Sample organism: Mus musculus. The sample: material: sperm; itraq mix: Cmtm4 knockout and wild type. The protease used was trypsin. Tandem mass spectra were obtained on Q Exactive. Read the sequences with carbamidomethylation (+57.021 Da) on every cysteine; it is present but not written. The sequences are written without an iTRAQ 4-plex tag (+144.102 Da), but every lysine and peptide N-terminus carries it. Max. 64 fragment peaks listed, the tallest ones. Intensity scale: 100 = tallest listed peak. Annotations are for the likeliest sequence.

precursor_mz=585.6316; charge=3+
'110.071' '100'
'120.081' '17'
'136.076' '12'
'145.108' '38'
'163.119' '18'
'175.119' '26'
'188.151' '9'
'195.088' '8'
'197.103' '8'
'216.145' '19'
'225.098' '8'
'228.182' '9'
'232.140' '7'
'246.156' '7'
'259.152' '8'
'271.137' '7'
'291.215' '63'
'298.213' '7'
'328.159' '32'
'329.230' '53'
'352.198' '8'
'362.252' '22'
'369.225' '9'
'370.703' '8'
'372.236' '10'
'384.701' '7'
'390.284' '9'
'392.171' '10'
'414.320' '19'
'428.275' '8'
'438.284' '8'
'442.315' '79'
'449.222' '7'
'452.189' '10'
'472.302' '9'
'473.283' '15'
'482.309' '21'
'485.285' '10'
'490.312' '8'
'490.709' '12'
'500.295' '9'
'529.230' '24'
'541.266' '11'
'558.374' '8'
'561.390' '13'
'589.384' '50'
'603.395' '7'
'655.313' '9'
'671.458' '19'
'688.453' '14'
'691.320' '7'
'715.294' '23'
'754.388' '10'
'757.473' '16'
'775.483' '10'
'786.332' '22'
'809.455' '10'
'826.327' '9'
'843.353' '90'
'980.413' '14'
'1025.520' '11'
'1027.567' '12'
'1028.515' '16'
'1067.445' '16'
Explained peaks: {"110.071": "immonium H", "120.081": "immonium F", "145.108": "whole tag", "175.119": "y1", "188.151": "a1", "195.088": "HG internal", "197.103": "SH-CO internal", "216.145": "b1", "225.098": "SH internal", "232.140": "y2", "329.230": "b2", "392.171": "y3", "414.320": "a3", "442.315": "b3", "485.285": "b8^2+", "490.709": "y9^2+", "529.230": "y4", "561.390": "a4", "589.384": "b4", "688.453": "b5", "715.294": "y6", "757.473": "b6-H2O", "775.483": "b6", "786.332": "y7", "826.327": "y8-NH3", "843.353": "y8", "980.413": "y9", "1067.445": "y10"}
Best candidate: ALIFVSHGAGEHCGR (99%)
Modifications: only the fixed ones | Molecular formula: C73[13C]3H119N24[15N]O21S | Calculated monoisotopic mass: 1753.8804 Da | Matched intensity: 62% | Bonds covered: 13 of 14 | From protein: Monoglyceride lipase (Mgll, O35678) | Location: 43-57 | Species: Mus musculus | Order not shown by the fragments: G10-E11